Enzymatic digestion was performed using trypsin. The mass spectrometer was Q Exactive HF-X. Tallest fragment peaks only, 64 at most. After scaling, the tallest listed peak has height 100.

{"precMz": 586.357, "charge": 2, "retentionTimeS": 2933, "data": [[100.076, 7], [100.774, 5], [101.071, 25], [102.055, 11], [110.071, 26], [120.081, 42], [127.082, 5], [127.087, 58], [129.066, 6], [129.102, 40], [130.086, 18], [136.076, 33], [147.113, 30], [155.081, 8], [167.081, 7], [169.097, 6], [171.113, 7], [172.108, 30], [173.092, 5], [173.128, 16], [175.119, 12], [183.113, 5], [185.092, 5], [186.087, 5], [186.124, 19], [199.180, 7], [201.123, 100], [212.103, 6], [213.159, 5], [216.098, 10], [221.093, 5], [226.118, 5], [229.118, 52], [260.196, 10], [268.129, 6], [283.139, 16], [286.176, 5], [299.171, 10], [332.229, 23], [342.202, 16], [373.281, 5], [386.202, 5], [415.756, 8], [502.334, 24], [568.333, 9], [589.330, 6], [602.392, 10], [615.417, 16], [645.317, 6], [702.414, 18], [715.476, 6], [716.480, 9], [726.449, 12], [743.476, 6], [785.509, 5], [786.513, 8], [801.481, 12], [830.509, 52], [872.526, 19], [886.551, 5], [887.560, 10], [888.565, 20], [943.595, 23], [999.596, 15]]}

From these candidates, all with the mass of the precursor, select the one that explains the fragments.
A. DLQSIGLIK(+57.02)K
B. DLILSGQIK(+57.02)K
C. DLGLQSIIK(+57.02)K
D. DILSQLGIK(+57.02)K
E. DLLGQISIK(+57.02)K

Which one? D, DILSQLGIK(+57.02)K.

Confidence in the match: 90%
What each peak is:
m/z 101.07: immonium Q
m/z 129.10: y1-H2O
m/z 130.09: y1-NH3
m/z 147.11: y1
m/z 201.12: a2
m/z 229.12: b2
m/z 299.17: internal QLG
m/z 332.23: y2
m/z 342.20: b3
m/z 386.20: internal SQLG
m/z 415.76: y7 2+
m/z 502.33: y4
m/z 615.42: y5
m/z 726.45: y6-NH3
m/z 743.48: y6
m/z 830.51: y7
m/z 943.60: y8